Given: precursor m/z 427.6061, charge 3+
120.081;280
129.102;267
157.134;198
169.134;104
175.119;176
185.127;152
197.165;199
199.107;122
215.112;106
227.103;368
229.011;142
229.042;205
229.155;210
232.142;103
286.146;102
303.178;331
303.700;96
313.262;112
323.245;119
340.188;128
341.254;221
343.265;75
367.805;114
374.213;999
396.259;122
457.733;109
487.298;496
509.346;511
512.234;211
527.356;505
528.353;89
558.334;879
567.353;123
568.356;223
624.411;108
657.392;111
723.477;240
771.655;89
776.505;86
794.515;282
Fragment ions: 175.119 is y1 +R, 232.142 is y2 +G, 303.178 is y3 +A, 374.213 is y4 +A, 487.298 is y5 +I, 558.334 is y6 +A, 657.392 is y7 +V, 527.356 is b5, 624.411 is b6 +P, 723.477 is b7 +V, 794.515 is b8 +A, 215.112 is y2-17, 286.146 is y3-17, 568.356 is y12-17(2+), 509.346 is b5-18, 303.700 is b6-18(2+), 776.505 is b8-18, 157.134 is AL-28 internal, 185.127 is AL internal, 199.107 is TP internal
Best candidate: KALLTPVAIAAGR - 99%
Formula: C58H105N17O15 | Precursor error: -0.9 ppm | Backbone bonds with an ion: 8 of 12 | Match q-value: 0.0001 | Protein's organism: Homo sapiens

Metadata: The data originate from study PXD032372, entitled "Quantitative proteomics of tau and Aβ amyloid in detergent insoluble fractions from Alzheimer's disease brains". Origin (species): Homo sapiens. The sample: material: frontal cortex; clinical group: Alzheimer's disease. Protein digestion was performed with Lys-N. The spectra come from Orbitrap Eclipse, and fragmentation was by HCD.